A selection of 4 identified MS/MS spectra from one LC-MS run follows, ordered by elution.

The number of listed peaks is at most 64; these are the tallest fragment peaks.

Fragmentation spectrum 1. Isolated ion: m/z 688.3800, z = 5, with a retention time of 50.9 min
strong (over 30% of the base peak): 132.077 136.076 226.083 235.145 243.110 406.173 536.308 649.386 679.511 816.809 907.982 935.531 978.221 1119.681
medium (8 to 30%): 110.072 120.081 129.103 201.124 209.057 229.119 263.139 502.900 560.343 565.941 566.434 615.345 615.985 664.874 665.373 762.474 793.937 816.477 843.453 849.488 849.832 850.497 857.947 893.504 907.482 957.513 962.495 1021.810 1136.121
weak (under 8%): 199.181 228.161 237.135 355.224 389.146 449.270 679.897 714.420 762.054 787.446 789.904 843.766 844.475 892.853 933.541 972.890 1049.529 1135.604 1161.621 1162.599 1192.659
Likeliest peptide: NQYVEEQVSQRPLPNSVIHVPFIIISSSKK via the M+1 peak - high
Protein: Transcription factor Dp family member 3 (TFDP3, Q5H9I0); Residues: 235-264; Organism: Homo sapiens
Identified fragments:
110.072,immonium H
120.081,immonium F
129.103,y1-H2O
136.076,immonium Y
201.124,IS internal
226.083,b2-NH3
229.119,VE internal
235.145,YV-CO internal
237.135,HV internal
243.110,b2
263.139,YV internal
389.146,b3-NH3
406.173,b3
449.270,y4
536.308,y5
560.343,y10++
649.386,y6
665.373,y29^5
762.474,y7
816.477,y22+++
816.809,y22+++ isotope
849.488,y23+++
933.541,y17++
978.221,y26+++
1119.681,y10

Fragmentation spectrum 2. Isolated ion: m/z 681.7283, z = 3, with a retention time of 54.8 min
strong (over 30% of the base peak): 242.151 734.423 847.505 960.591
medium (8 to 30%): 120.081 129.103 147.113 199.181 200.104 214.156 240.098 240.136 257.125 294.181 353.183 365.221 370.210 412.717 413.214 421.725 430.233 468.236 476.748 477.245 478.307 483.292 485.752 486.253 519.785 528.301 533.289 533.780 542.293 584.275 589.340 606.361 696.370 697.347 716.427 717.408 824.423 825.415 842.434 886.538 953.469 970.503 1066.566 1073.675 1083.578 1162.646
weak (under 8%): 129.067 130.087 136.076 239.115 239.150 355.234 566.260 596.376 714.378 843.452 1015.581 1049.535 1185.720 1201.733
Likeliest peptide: QKQSELQQLILQQIAFK - very high
Protein: Transcription factor Dp family member 3 (TFDP3, Q5H9I0); Residues: 213-229; Organism: Homo sapiens
Identified fragments:
120.081,immonium F
129.103,y1-H2O
130.087,y1-NH3
147.113,y1
214.156,LQ-CO internal
239.150,b2-H2O
240.136,b2-NH3
242.151,LQ internal
257.125,QQ internal
294.181,y2
355.234,QLI internal
365.221,y3
370.210,LQQ internal
412.717,b7-H2O++
413.214,b7-NH3++
421.725,b7++
476.748,b8-H2O++
477.245,b8-NH3++
478.307,y4
483.292,LQQL internal
485.752,b8++
486.253,b8++ isotope
533.289,b9-H2O++
533.780,b9-NH3++
542.293,b9++
584.275,b5-NH3
589.340,y5-NH3
606.361,y5
696.370,b6-H2O
697.347,b6-NH3
714.378,b6
734.423,y6
824.423,b7-H2O
825.415,b7-NH3
842.434,b7
847.505,y7
953.469,b8-NH3
960.591,y8
970.503,b8
1066.566,b9-NH3
1073.675,y9
1083.578,b9
1201.733,y10

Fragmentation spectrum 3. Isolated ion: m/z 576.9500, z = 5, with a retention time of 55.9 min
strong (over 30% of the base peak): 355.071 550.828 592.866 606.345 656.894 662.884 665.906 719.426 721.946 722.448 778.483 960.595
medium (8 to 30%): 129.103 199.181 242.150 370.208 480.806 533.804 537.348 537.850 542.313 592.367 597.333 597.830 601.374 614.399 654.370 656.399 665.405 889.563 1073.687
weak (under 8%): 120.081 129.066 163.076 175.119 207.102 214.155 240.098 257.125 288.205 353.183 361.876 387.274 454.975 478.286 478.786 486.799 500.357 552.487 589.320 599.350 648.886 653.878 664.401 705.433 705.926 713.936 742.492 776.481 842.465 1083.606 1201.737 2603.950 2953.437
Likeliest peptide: IKQKQSELQQLILQQIAFKNLVLR via the M+1 peak - high
Protein: Transcription factor Dp family member 3 (TFDP3, Q5H9I0); Residues: 211-234; Organism: Homo sapiens
Identified fragments:
120.081,immonium F
175.119,y1
214.155,LQ-CO internal
242.150,LQ internal
257.125,QQ internal
288.205,y2
361.876,b9+++
370.208,LQQ internal
387.274,y3
478.286,b8++
478.786,b8++ isotope
480.806,y8++
500.357,y4
533.804,b9-NH3++
537.348,y9++
537.850,y9++ isotope
542.313,b9++
592.866,y10-NH3++
597.333,b10-H2O++
597.830,b10-NH3++
601.374,y10++
606.345,b10++
614.399,y5
653.878,b11-H2O++
654.370,b11-NH3++
656.894,y11-NH3++
662.884,b11++
664.401,b17+++
665.405,y11++
665.906,y11++ isotope
719.426,b12++
721.946,y12++
722.448,y12++ isotope
742.492,y6
778.483,y13++
842.465,b7
889.563,y7
960.595,y8
1073.687,y9
1083.606,b9
1201.737,y10

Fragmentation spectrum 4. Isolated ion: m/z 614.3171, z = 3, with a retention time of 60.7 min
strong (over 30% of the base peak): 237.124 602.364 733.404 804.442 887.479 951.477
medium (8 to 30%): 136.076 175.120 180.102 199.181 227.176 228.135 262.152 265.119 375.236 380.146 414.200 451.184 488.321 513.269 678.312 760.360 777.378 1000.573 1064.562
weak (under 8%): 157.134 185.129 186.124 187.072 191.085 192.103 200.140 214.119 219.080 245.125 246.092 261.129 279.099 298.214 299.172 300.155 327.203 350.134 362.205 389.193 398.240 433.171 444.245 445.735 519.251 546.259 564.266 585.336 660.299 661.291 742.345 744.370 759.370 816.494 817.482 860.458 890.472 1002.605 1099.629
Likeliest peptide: TYDALNVLM[+15.9949]AMNIISR - very high
Protein: Transcription factor Dp family member 3 (TFDP3, Q5H9I0); Residues: 164-179; Organism: Homo sapiens
Identified fragments:
136.076,immonium Y
157.134,AL-CO internal
175.120,y1
185.129,AL internal
186.124,NV-CO internal
187.072,DA internal
191.085,M[+15.9949]A-CO internal
199.181,II-CO internal
200.140,LN-CO internal
214.119,NV internal
219.080,M[+15.9949]A internal
227.176,II internal
228.135,LN internal
237.124,a2
245.125,y2-NH3
246.092,MN internal
261.129,LM[+15.9949] internal
262.152,y2
265.119,b2
279.099,YD internal
299.172,ALN internal
300.155,DAL internal
327.203,LNV internal
350.134,YDA internal
375.236,y3
380.146,b3
398.240,ALNV internal
414.200,DALN internal
433.171,b4-H2O
451.184,b4
488.321,y4
546.259,b5-H2O
564.266,b5
585.336,y5-NH3
602.364,y5
660.299,b6-H2O
661.291,b6-NH3
678.312,b6
733.404,y6
759.370,b7-H2O
760.360,b7-NH3
777.378,b7
804.442,y7
887.479,y8-CH4SO
890.472,b8
951.477,y8
1064.562,y9
1099.629,y10-CH4SO

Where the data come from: The sample material stems from Homo sapiens. The proteins underwent trypsin digestion. MS/MS fragmentation: HCD.